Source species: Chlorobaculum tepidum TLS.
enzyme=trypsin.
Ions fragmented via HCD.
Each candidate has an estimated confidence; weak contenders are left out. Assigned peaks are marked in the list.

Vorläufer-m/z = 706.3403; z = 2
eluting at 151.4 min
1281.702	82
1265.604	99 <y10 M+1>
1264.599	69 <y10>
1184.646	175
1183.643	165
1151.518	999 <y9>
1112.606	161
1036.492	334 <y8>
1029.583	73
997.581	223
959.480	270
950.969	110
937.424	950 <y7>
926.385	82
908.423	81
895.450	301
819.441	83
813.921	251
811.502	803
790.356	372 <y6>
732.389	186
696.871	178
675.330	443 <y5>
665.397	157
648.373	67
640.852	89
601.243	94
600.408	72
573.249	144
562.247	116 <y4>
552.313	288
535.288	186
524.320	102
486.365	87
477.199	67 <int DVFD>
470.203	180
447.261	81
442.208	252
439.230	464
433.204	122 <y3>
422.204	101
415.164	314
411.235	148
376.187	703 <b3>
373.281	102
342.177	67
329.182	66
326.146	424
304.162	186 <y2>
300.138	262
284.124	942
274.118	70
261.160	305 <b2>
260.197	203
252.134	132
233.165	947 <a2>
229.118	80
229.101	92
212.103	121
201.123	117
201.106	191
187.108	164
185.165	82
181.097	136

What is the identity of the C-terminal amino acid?
Arginine (R).

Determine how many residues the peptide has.
Its length is 11 residues.

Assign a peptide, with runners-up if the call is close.
FLDVFDIEEER [99%]

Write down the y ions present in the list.
y2, y3, y4, y5, y6, y7, y8, y9 and y10.

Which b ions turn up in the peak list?
b2 and b3.